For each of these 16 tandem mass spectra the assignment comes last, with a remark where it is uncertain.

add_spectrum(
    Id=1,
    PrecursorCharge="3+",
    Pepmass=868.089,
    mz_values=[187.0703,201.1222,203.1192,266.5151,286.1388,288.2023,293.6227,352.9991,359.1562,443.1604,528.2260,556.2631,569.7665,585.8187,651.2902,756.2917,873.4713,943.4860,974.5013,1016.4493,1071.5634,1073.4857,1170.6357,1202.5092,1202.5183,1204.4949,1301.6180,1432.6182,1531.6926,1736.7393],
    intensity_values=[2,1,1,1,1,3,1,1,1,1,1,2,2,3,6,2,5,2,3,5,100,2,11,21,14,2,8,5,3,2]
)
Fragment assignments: no ion series assigned
Peptide: not identified

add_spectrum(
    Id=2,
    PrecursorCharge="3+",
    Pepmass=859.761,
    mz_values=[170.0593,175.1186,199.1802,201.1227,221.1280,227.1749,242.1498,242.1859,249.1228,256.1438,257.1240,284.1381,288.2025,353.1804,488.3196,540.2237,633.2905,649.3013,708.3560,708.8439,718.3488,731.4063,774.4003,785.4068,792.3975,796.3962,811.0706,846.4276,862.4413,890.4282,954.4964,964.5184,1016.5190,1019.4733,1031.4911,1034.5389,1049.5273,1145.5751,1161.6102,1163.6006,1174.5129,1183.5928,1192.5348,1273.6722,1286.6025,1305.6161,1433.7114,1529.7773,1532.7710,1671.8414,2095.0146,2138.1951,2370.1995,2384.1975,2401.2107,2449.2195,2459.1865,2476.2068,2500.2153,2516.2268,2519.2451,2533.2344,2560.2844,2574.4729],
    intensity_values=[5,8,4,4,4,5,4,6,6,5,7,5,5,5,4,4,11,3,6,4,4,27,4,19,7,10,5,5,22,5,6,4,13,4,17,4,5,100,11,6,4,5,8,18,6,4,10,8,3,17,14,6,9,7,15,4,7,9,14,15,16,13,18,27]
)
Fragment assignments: y1 175.1186; internal GAL 242.1498; b3 257.1240; y2 288.2025; b4-NH3 353.1804; y4 488.3196; y7 731.4063; y8 862.4413; y9-NH3 1031.4911; y10 1145.5751; y11 1273.6722; b12-H2O 1286.6025; y22 2449.2195
Peptide: QGALLLEQDGIIKPWMGGEISLR, carrying an iron(III) ion in place of three protons (+52.911 Da) at an undetermined site (prob. 90%)
Protein match: Bifunctional ligase/repressor BirA (birA, P06709); Residues: 295-317

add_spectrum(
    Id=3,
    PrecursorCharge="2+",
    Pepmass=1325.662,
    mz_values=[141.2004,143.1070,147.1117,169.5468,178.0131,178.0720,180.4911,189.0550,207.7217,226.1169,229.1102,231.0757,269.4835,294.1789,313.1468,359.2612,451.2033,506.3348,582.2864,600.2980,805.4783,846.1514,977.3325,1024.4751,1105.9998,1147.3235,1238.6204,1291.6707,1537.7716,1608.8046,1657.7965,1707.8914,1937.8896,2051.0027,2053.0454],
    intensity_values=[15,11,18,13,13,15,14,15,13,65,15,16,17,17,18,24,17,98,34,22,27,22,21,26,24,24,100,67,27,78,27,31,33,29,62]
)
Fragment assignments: y1 147.1117; internal PQ 226.1169; internal SPQ 313.1468; y3 359.2612; y4 506.3348; b6-H2O 582.2864; b6 600.2980; y7 805.4783; b10-H2O 1024.4751; y22++ 1238.6204; y11 1291.6707; y13 1537.7716; y14 1608.8046; y15 1707.8914; y18 2051.0027
Peptide: SSPQSILDDVAM[Oxidation]VLDEEAEVFIVK (prob. 90%)
Elemental formula: C116H188N26O42S; Theoretical neutral mass: 2649.3095 Da; Protein match: RNA-binding protein 25 (RBM25, P49756); Residues: 802-825; Specificity: one end was not made by the enzyme

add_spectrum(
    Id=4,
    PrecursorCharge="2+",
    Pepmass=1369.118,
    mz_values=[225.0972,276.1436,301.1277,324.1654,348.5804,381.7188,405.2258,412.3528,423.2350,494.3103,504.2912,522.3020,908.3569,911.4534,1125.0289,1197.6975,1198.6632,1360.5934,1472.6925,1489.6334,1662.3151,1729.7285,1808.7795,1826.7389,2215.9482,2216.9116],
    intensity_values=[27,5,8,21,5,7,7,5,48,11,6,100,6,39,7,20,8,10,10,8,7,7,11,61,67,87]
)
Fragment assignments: b2 225.0972; internal HY 301.1277; b3 324.1654; b4-H2O 405.2258; b4 423.2350; a5 494.3103; b5-H2O 504.2912; b5 522.3020; b8 911.4534; p-NH3++ 1360.5934; y15 1729.7285; y16-H2O 1808.7795; y16 1826.7389; y19 2215.9482
Peptide: HSVVVPYEPPEVGSDCTTIHYNYM (prob. 90%)
Elemental formula: C122H177N29O39S2; Theoretical neutral mass: 2736.2200 Da; Protein match: Cellular tumor antigen p53 (TP53, P04637); Residues: 214-237; Specificity: one end was not made by the enzyme

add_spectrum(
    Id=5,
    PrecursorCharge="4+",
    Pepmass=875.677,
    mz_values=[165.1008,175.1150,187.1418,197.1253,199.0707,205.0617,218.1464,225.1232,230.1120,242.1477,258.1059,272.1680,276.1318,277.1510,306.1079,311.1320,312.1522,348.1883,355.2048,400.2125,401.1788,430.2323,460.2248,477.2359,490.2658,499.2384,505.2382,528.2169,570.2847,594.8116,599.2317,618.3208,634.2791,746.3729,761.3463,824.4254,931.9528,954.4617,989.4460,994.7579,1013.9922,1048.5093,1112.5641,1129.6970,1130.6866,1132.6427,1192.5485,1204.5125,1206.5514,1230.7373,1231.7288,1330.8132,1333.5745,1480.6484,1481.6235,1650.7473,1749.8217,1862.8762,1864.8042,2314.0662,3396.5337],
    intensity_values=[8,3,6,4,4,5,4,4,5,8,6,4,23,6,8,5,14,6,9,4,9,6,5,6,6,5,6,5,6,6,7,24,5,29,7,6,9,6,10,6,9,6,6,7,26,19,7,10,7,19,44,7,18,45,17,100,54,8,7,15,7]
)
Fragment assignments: y2 218.1464; internal SAA 230.1120; internal LQ 242.1477; internal QE 258.1059; b2 276.1318; internal YL 277.1510; internal AYL 348.1883; y3 355.2048; b5 505.2382; b6 618.3208; b8 746.3729; y6 761.3463; y16++ 931.9528; y21++ 1192.5485; y10 1204.5125; y11 1333.5745; y12 1480.6484; y14 1650.7473; y15 1749.8217; y16 1862.8762
Peptide: FQSAAIGALQEASEAYLVGLFEDTNLC[Cysteinyl]AIHAK (prob. 40%)

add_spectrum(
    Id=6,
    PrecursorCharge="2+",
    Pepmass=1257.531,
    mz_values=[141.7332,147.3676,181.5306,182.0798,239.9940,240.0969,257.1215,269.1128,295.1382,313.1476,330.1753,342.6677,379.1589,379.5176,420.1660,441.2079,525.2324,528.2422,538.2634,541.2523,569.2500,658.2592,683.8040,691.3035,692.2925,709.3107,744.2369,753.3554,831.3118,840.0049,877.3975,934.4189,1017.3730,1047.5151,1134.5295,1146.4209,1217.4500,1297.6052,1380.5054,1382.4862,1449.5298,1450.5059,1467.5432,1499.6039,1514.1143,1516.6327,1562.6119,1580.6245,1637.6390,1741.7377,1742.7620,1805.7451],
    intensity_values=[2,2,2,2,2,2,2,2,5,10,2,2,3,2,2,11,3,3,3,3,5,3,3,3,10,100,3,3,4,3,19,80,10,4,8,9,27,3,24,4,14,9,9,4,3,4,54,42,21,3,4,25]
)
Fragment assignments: y1 182.0798; internal QQ 257.1215; y2 269.1128; internal PSQ-H2O 295.1382; internal PSQ 313.1476; y3-H2O 379.1589; internal PSQQ 441.2079; y4 525.2324; internal PSQQS 528.2422; a5 541.2523; b5 569.2500; y6-H2O 691.3035; y6-NH3 692.2925; y6 709.3107; b7 831.3118; y8 877.3975; y9 934.4189; b9 1017.3730; y10 1047.5151; y11 1134.5295; b10 1146.4209; b11 1217.4500; y12 1297.6052; b12 1380.5054; b13-H2O 1449.5298; b13-NH3 1450.5059; b13 1467.5432; b14-CH4SO 1516.6327; b14-H2O 1562.6119; b14 1580.6245; b15 1637.6390; b17-CH4SO 1741.7377; b17 1805.7451
Peptide: NSMHVDM[Oxidation]ADEAYSIGPAPSQQSY (prob. 95%)
Elemental formula: C105H156N28O40S2; Theoretical neutral mass: 2513.0475 Da; Protein match: Methylcrotonoyl-CoA carboxylase subunit alpha, mitochondrial (MCCC1, Q96RQ3); Residues: 85-107; Specificity: one end was not made by the enzyme

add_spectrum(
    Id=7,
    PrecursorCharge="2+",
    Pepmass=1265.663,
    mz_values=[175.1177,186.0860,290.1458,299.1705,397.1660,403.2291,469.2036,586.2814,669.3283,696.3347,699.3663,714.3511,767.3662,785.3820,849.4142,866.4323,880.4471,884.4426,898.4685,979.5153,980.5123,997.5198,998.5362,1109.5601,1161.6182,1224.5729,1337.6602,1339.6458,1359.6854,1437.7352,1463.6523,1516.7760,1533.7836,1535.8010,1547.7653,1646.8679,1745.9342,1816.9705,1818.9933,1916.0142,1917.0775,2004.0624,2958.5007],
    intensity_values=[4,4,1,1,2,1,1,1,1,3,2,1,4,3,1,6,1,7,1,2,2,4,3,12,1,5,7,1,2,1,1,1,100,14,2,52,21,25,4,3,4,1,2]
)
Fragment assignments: y1 175.1177; b2 186.0860; y2 290.1458; b3 299.1705; b4-NH3 397.1660; y3 403.2291; b8-H2O 696.3347; b9-H2O 767.3662; b9 785.3820; b10-H2O 866.4323; b10 884.4426; b11-H2O 979.5153; b11-NH3 980.5123; b11 997.5198; y9 1109.5601; y10 1224.5729; y11 1337.6602; y13-NH3 1516.7760; y13 1533.7836; y14 1646.8679; y15 1745.9342; y16 1816.9705; y17 1916.0142
Peptide: GQLDGGSVAVLPVIDSTNQYLLDR (prob. 99%)
Elemental formula: C110H180N30O38; Theoretical neutral mass: 2529.3075 Da; Protein match: Bifunctional ligase/repressor BirA (birA, P06709); Residues: 74-97; Specificity: one end was not made by the enzyme

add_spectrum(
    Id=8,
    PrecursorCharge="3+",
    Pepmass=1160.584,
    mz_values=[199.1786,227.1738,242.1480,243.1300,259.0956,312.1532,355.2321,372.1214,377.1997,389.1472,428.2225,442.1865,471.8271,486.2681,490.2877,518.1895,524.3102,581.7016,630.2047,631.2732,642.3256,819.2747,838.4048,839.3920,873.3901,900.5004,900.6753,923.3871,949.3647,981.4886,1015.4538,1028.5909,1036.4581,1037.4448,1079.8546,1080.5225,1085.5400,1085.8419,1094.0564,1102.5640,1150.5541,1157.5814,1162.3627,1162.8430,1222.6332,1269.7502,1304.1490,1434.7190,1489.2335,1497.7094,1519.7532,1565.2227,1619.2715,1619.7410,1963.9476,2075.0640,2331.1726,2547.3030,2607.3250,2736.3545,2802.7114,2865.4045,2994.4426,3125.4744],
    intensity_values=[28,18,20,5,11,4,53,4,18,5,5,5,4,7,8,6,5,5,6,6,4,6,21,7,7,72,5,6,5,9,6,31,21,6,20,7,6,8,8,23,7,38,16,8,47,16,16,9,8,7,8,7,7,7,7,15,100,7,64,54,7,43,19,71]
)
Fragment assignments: a2 199.1786; b2 227.1738; internal LQ 242.1480; internal PDV 312.1532; b3 355.2321; y3 377.1997; internal QME 389.1472; b4 486.2681; y4 490.2877; internal QMEE 518.1895; b7 873.3901; y8 900.5004; y16++ 981.4886; y9 1028.5909; b8 1036.4581; y19-NH3++ 1157.5814; y20++ 1222.6332; y11 1269.7502; y21++ 1304.1490; y24-NH3++ 1489.2335; y24++ 1497.7094; y17 2075.0640; y19 2331.1726; y21 2607.3250; y22 2736.3545; y23 2865.4045; y24 2994.4426; y25 3125.4744
Peptide: ILQMEEEYIQQLC[Cysteinyl]EDIIQLKPDVVITEK (prob. 80%)

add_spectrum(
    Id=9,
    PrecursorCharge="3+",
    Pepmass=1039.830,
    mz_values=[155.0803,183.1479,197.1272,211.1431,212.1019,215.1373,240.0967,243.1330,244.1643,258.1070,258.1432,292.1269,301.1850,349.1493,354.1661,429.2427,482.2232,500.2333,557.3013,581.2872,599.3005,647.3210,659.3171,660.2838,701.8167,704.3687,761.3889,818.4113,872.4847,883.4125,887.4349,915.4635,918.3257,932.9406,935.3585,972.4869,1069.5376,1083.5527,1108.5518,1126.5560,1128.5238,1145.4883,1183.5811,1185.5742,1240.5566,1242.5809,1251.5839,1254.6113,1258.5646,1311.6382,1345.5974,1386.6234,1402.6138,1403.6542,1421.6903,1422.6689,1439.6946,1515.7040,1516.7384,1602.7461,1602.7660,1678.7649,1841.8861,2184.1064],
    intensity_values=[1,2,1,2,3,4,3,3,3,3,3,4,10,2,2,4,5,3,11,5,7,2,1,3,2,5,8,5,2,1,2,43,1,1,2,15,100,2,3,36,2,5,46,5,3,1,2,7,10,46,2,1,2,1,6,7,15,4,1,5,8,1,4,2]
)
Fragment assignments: internal GP 155.0803; internal PI-CO 183.1479; internal PI 211.1431; internal NP 212.1019; a2 215.1373; internal EQ-H2O 240.0967; b2 243.1330; y2 244.1643; internal EQ 258.1070; internal ISG 258.1432; internal YQ 292.1269; y3 301.1850; internal YQG 349.1493; b3-H2O 354.1661; y4 429.2427; b4-H2O 482.2232; b4 500.2333; y6 557.3013; b5-H2O 581.2872; b5 599.3005; y7 704.3687; y8 761.3889; y9 818.4113; y10 915.4635; b7-NH3 918.3257; b7 935.3585; y11 972.4869; y12 1069.5376; y24-NH3++ 1083.5527; y13 1126.5560; b9 1145.4883; y14 1183.5811; b10-H2O 1240.5566; y26-NH3++ 1251.5839; y15 1254.6113; b10 1258.5646; y16 1311.6382; b11 1345.5974; b12 1402.6138; y17-NH3 1422.6689; y17 1439.6946; b13 1515.7040; y18 1602.7660; b14 1678.7649; y21-H2O 1841.8861
Peptide: ELEQVC[Cysteinyl]NPIISGLYQGAGGPGPGGFGAQGPK (prob. 90%)
Elemental formula: C135H209N37O44S2; Theoretical neutral mass: 3116.4696 Da; Protein match: Heat shock 70 kDa protein 1A (HSPA1A, P0DMV8); Residues: 598-628

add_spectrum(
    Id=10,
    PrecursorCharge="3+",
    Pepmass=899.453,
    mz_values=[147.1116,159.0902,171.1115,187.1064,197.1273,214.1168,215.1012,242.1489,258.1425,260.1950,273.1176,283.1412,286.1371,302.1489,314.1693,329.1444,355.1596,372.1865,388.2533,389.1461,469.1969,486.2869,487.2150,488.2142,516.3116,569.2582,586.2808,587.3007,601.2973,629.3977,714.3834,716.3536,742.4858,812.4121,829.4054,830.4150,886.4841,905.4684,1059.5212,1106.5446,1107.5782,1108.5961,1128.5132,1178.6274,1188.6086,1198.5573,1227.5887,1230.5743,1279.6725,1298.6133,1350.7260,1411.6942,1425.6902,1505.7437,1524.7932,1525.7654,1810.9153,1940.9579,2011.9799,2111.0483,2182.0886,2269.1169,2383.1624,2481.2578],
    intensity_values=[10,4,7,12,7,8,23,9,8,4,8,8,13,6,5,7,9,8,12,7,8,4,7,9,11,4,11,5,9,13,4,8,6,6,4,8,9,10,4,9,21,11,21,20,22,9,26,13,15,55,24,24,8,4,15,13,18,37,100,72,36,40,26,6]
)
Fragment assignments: y1 147.1116; internal AV 171.1115; a2 187.1064; internal VN 214.1168; b2 215.1012; internal AVA 242.1489; internal SAV 258.1425; y2 260.1950; internal NSA 273.1176; internal VAM 302.1489; b3 314.1693; internal DVN 329.1444; internal VNSA 372.1865; b6-NH3 569.2582; b6 586.2808; y17++ 905.4684; y10-H2O 1128.5132; y11-H2O 1227.5887; y12-H2O 1298.6133; y13-H2O 1411.6942; y14-H2O 1524.7932; y14-NH3 1525.7654; y18 1940.9579; y19 2011.9799; y20 2111.0483; y21 2182.0886; y22 2269.1169; y23 2383.1624
Peptide: VDVNSAVAMGE[Dehydrated]VILAVCH[Oxidation]PDCITTIK (prob. 10%) or VDVNSAVAM[Oxidation]GEVILAVCHPD[Dehydrated]CITTIK (prob. 5%) or VDVNSAVAM[Oxidation]GE[Dehydrated]VILAVCHPDCITTIK (prob. 5%)

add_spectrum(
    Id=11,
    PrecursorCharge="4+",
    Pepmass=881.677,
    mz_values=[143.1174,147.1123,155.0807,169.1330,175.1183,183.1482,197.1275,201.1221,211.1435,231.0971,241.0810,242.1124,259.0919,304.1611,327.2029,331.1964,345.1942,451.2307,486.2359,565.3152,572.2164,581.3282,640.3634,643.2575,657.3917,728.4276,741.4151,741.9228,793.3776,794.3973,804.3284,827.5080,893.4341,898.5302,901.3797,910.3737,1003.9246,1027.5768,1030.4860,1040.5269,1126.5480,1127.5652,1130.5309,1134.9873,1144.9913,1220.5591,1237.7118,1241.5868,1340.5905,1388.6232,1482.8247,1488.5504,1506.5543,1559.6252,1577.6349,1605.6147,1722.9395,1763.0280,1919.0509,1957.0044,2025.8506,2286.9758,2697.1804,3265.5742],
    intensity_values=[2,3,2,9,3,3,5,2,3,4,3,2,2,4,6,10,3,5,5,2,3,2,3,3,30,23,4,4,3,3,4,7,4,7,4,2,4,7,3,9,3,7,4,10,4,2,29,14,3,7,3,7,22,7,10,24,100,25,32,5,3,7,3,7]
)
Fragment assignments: y1 147.1123; internal GP 155.0807; internal VP-CO 169.1330; internal PL-CO 183.1482; internal VP 197.1275; internal VT 201.1221; internal PL 211.1435; a2 231.0971; b2-H2O 241.0810; internal PGS 242.1124; b2 259.0919; internal PTK 327.2029; y3 331.1964; internal PGSPF 486.2359; internal PLEAVA 581.3282; y19+++ 640.3634; y6 657.3917; y7 728.4276; y14++ 741.4151; y14++ M+1 741.9228; b7 804.3284; y9 898.5302; y10 1027.5768; y12 1237.7118; b13-H2O 1488.5504; b13 1506.5543; a14 1577.6349; b14 1605.6147; y17 1722.9395; y19 1919.0509; b21 2286.9758; b25 2697.1804; y31 3265.5742
Peptide: EEGPYEVEVTYDGVPVPGSPFPLEAVAPTKPSK and a calcium ion in place of two protons (+37.947 Da), position not fixed by the fragments (prob. 40%)

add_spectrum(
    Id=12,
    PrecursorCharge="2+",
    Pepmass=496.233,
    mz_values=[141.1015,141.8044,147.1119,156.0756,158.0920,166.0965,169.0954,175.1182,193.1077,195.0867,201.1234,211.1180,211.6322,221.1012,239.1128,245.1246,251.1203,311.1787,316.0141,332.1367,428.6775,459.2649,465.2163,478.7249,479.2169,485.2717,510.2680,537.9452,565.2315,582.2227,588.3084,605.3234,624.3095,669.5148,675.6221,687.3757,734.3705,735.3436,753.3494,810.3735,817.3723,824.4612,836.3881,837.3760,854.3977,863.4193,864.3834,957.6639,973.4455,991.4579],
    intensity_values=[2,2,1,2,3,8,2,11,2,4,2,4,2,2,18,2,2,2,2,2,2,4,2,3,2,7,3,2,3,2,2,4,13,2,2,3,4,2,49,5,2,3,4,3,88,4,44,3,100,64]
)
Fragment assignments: y1-NH3 158.0920; y1 175.1182; a2 211.1180; b2-H2O 221.1012; b2 239.1128; y2-NH3 245.1246; y4 510.2680; b5-H2O 565.2315; y5 624.3095; y6-H2O 735.3436; y6 753.3494; y7-H2O 836.3881; y7-NH3 837.3760; y7 854.3977; p 991.4579
Peptide: HTENTFSR (prob. 99%)
Elemental formula: C41H62N14O15; Theoretical neutral mass: 990.4519 Da; Protein match: Caldesmon (CALD1, Q05682); Residues: 505-512

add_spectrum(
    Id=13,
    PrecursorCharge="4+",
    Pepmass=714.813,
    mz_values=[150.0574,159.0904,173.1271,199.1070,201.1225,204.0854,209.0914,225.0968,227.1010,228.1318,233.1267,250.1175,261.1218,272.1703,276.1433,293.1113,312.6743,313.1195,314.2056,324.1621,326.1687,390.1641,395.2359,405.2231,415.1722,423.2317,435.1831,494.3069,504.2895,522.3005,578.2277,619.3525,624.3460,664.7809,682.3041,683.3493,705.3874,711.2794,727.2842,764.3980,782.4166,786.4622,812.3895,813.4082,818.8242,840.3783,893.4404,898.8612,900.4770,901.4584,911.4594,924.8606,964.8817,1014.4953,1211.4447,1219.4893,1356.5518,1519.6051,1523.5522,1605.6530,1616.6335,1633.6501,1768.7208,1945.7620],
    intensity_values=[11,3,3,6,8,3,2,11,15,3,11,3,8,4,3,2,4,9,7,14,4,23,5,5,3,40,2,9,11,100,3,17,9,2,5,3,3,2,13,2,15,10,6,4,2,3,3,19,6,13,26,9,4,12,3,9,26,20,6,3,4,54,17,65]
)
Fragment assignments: internal EP-CO 199.1070; internal EP-H2O 209.0914; b2 225.0968; internal EP 227.1010; internal PY-CO 233.1267; internal PY 261.1218; internal YE 293.1113; b3 324.1621; internal PEV 326.1687; internal PYE 390.1641; a4 395.2359; b4-H2O 405.2231; internal HYN 415.1722; b4 423.2317; a5 494.3069; b5-H2O 504.2895; b5 522.3005; b6 619.3525; b7-H2O 764.3980; b7 782.4166; b8-H2O 893.4404; b8 911.4594; y16++ 924.8606; y17-NH3++ 964.8817; y13 1523.5522; y17 1945.7620
Peptide: HSVVVPYEPPEVGSDCTTIHYNYM[Oxidation]C (prob. 90%)
Elemental formula: C125H182N30O41S3; Theoretical neutral mass: 2855.2241 Da; Protein match: Cellular tumor antigen p53 (TP53, P04637); Residues: 214-238; Specificity: one end was not made by the enzyme

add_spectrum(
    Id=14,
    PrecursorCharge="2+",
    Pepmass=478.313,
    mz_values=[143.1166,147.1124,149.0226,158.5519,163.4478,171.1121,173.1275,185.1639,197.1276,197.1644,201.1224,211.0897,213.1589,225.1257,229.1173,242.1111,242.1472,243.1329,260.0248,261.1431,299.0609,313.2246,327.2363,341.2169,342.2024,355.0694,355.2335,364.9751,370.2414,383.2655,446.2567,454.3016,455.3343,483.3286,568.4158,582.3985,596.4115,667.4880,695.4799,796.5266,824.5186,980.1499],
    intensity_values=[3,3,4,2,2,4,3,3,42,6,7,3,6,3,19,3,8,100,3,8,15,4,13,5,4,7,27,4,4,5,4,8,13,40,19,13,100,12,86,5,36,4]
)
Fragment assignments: internal GI-CO 143.1166; internal GI 171.1121; internal LV-CO 185.1639; internal VE-CO 201.1224; internal LV 213.1589; internal VE 229.1173; internal LAG 242.1472; y2-H2O 243.1329; y2 261.1431; b3 313.2246; y3-H2O 342.2024; internal LAGI 355.2335; b4 370.2414; internal GILV 383.2655; a5 455.3343; b5 483.3286; a6 568.4158; b6 596.4115; a7 667.4880; b7 695.4799; a8 796.5266; b8 824.5186
Peptide: KLAGILVEL (prob. 99%)
Elemental formula: C45H82N10O12; Theoretical neutral mass: 954.6114 Da; Protein match: Bifunctional ligase/repressor BirA (birA, P06709); Residues: 183-191; Specificity: one end was not made by the enzyme

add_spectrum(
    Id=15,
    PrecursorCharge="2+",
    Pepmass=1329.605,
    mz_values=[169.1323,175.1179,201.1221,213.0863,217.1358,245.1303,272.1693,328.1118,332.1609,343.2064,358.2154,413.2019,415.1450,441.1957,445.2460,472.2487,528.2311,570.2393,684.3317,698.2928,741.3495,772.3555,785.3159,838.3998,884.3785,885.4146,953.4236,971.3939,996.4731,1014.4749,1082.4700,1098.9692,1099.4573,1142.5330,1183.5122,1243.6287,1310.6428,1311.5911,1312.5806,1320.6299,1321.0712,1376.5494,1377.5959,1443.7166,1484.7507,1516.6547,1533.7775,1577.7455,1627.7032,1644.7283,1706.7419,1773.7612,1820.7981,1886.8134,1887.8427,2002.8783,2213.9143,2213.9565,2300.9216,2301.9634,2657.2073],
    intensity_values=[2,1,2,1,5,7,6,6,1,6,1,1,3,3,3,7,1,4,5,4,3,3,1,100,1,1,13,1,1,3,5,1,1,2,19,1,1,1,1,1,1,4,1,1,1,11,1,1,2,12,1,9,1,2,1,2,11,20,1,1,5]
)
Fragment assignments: y1 175.1179; internal LS 201.1221; internal PD 213.0863; a2 217.1358; b2 245.1303; y2 272.1693; internal PDD 328.1118; internal MLS 332.1609; y3 343.2064; b3 358.2154; internal LSPD 413.2019; internal SPDD 415.1450; internal PDDI 441.1957; b4 445.2460; y4 472.2487; internal PDDIE 570.2393; y6 684.3317; internal PDDIEQ 698.2928; y7 741.3495; b7 772.3555; y8 838.3998; y9 953.4236; b9-H2O 996.4731; b9 1014.4749; y10 1082.4700; y19-NH3++ 1098.9692; b10 1142.5330; y11 1183.5122; b11-NH3 1311.5911; y12-H2O 1312.5806; p-NH3++ 1321.0712; y13 1516.6547; y14-NH3 1627.7032; y14 1644.7283; y15 1773.7612; b15 1820.7981; y19 2213.9565
Peptide: LMLSPDDIEQWFTEDPGPDEAPR (prob. 99%)
Elemental formula: C117H172N28O41S; Theoretical neutral mass: 2657.1955 Da; Protein match: Cellular tumor antigen p53 (TP53, P04637); Residues: 43-65; Specificity: one end was not made by the enzyme

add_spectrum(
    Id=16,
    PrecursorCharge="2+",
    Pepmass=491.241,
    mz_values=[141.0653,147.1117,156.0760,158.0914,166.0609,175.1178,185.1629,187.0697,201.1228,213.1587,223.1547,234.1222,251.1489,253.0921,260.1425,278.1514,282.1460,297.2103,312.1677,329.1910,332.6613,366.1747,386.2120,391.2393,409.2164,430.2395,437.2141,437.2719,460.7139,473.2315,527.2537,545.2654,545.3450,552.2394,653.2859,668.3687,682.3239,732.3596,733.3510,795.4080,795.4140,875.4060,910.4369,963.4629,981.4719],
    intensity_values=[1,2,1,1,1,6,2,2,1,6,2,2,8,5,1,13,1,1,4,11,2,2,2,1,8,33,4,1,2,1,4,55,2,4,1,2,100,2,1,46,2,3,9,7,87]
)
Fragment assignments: y1-NH3 158.0914; y1 175.1178; b2 187.0697; internal LH-CO 223.1547; internal LH 251.1489; internal HD 253.0921; b3-H2O 282.1460; y3-NH3 312.1677; y3 329.1910; y6-H2O++ 332.6613; internal DLH 366.1747; a4 409.2164; y4 430.2395; b4 437.2141; y5-H2O 527.2537; y5 545.2654; b5 552.2394; b6 653.2859; y6 682.3239; y7 795.4080; y8 910.4369; p 981.4719
Peptide: ADLHDTPGR (prob. 99%)
Elemental formula: C40H64N14O15; Theoretical neutral mass: 980.4676 Da; Protein match: Acetyl-CoA carboxylase 1 (ACACA, Q13085); Residues: 2187-2195; Specificity: one end was not made by the enzyme

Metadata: Species: Homo sapiens. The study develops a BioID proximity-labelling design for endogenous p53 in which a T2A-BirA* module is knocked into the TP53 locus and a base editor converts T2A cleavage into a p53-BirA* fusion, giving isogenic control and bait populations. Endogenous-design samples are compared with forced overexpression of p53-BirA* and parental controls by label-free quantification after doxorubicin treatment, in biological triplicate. HCT116 cells, doxorubicin 1 µM and biotin 50 µM for 24 h, RIPA lysis, streptavidin bead enrichment of biotinylated proteins, on-bead trypsin digestion, label-free LC-MS/MS on Q Exactive (HCD). Digestion was done with trypsin. Recorded on Q Exactive. Fragments with a clear isotope pattern were recalculated as singly charged ions.